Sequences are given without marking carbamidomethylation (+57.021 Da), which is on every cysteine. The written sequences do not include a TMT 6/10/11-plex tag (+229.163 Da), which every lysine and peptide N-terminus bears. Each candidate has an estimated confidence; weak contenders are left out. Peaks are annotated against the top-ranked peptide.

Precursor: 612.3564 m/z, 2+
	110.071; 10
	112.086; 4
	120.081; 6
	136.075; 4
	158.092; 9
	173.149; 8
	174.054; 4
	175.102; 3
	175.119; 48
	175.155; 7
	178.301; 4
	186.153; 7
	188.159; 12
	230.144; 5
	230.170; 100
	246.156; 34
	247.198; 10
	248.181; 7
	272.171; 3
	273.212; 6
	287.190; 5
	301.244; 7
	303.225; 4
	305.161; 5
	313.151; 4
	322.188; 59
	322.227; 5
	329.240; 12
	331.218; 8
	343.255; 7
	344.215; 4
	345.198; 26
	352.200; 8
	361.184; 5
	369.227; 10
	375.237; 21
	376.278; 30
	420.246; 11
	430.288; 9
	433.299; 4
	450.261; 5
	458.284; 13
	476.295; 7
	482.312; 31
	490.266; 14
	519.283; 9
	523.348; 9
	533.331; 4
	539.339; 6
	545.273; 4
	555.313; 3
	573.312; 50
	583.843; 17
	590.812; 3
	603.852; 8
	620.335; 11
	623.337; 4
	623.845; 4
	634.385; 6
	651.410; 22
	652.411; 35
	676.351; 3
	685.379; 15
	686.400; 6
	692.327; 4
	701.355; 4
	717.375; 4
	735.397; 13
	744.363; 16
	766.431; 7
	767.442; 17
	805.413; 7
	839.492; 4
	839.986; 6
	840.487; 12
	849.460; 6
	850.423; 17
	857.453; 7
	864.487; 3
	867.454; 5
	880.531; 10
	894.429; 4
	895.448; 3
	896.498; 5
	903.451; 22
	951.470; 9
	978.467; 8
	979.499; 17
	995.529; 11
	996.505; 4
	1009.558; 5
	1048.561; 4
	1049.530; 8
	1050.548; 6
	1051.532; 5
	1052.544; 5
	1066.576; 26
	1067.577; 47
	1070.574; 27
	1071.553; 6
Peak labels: 120.081: imm F; 230.170: intact tag; 301.244: a1; 329.240: b1; 376.278: y1; 430.288: a2; 458.284: b2; 523.348: y2; 573.312: b3; 603.852: parent-NH3^2; 634.385: y4-NH3; 651.410: y4; 766.431: y5
Likeliest peptide: VEDGAFK, probable, 90%
Modifications: only the fixed ones
Molecular formula: C50[13C]8H92N10[15N]2O16
Calculated mass: 1222.6963 Da
Matched intensity: 23%
Cleavages seen: 5 of 6
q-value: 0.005
Source protein: Toll-like receptor 8 (Tlr8, P58682)
Location: 187-193
Species: Mus musculus
Neutral mass: 1222.698 Da
Order not shown by the fragments: G4-A5

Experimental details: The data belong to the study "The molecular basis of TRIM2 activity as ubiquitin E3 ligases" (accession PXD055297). Species listed for the study: Homo sapiens and Mus musculus. The sample: method: TMT isobaric labelling, high pH reversed-phase fractionation, nanoLC-MS/MS DDA; fraction: fraction 10. Digest: trypsin. Precursor fragmentation: HCD.